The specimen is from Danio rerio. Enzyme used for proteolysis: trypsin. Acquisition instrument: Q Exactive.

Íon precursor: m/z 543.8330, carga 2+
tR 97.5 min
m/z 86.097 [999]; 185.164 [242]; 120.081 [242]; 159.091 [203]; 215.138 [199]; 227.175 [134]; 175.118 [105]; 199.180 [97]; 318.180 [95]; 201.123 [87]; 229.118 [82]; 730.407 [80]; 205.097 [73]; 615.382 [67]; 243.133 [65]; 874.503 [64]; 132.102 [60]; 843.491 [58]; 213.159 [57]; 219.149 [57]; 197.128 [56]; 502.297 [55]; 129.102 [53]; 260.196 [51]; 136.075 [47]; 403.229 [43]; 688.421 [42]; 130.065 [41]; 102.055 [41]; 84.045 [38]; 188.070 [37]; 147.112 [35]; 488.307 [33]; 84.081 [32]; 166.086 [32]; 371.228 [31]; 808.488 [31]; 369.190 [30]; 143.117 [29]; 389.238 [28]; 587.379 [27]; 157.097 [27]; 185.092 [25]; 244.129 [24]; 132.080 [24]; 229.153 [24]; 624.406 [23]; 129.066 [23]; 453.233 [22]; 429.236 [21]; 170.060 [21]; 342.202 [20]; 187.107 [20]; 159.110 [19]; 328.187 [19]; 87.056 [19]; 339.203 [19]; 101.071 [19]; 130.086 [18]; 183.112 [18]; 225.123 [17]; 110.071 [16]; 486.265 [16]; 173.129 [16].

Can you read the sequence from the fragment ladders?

Since the precursor at m/z 543.8330 has charge 2+, its neutral mass is 1085.651 Da.

y series, read from the C-terminus, starting from water plus a proton (19.018):
y1 147.112: +128.094 = K
y2 260.196: +113.084 = L/I
y3 389.238: +129.042 = E
y4 488.307: +99.069 = V
y5 587.379: +99.072 = V
y6 688.421: +101.042 = T
y7 874.503: +186.082 = W
Interval from the last y ion to the full peptide (MH+): 212.16 = a gap that could be L/I + V

From these steps alone: (212.16 Da)WTVVELK. L = Leu or Ile.

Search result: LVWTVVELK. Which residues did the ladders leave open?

LV weighs 212.152, for the gap of 212.16.
The whole peptide comes to 1085.648 Da, against 1085.651 measured.

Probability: 99%
Fragment annotation: y1 147.11 | y2 260.20 | y3 389.24 | y4 488.31 | y5 587.38 | y6 688.42 | y7 874.50 | b2 213.16 | y1-H2O 129.10 | y1-NH3 130.09 | y3-H2O 371.23 | y7-NH3++ 429.24 | a2 185.16 | TV-CO internal 173.13 | TV-H2O internal 183.11 | TV internal 201.12 | VE internal 229.12 | VVE internal 328.19 | VEL internal 342.20 | imm. E-H2O 84.05 | imm. K-NH3 84.08 | imm. L/I 86.10 | imm. E 102.06 | imm. W 159.09
Likely co-fragmented peptide: EIIDLVLDR [z=2] - y1 175.12 | b2 243.13 | y3 403.23 | y4 502.30 | y5 615.38 | y6 730.41 | y7 843.49